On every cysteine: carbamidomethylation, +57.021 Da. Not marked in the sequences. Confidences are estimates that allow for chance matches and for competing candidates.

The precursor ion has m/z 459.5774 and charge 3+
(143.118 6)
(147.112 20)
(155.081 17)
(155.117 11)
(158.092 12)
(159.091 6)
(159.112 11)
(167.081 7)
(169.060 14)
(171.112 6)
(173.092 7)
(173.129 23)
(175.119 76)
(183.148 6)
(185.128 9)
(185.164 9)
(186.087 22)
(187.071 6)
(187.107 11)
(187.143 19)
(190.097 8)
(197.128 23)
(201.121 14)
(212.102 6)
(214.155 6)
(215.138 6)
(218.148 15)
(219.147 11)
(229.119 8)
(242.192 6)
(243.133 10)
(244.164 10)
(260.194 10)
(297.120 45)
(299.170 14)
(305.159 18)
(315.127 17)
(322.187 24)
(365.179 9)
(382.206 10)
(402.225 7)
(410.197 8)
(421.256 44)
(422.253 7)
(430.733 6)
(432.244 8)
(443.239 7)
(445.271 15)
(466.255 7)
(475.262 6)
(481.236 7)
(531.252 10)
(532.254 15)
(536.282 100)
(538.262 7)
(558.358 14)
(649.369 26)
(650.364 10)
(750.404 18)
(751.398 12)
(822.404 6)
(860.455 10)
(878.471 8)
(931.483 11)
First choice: EGQIAGATLDVFR - 99%
Formula: C60H97N17O20 | Calculated mass: 1375.7096 Da | Mass error: +0.6 ppm | Matched intensity: 62% | Backbone bonds with an ion: 9 of 12 | Protein's organism: Cupriavidus metallidurans | Neutral mass: 1375.710 Da
Interpreted peaks: int(AT-H2O) 155.081; y1-NH3+ 158.092; b2-H2O+ 169.060; int(AT) 173.092; y1+ 175.119; int(IA) 185.128; int(GQ) 186.087; b2+ 187.071; int(TL-CO) 187.143; int(TL-H2O) 197.128; int(LD-CO) 201.121; int(TL) 215.138; int(LD) 229.119; b3-H2O+ 297.120; int(GQI) 299.170; y2-NH3+ 305.159; b3+ 315.127; y2+ 322.187; y7-H2O++ 402.225; y3+ 421.256; y8-H2O++ 430.733; y9-H2O++ 466.255; y9++ 475.262; b5-H2O+ 481.236; y4+ 536.282; b6-H2O+ 538.262; y5+ 649.369; y8-H2O+ 860.455; y8+ 878.471

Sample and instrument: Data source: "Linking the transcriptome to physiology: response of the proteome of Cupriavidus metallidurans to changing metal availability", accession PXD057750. Sample: Cupriavidus metallidurans CH34. Conditions of this sample: medium: Tris-buffered mineral salt medium with sodium gluconate. Proteolysis: trypsin. Measured on Orbitrap Exploris 480 (HCD).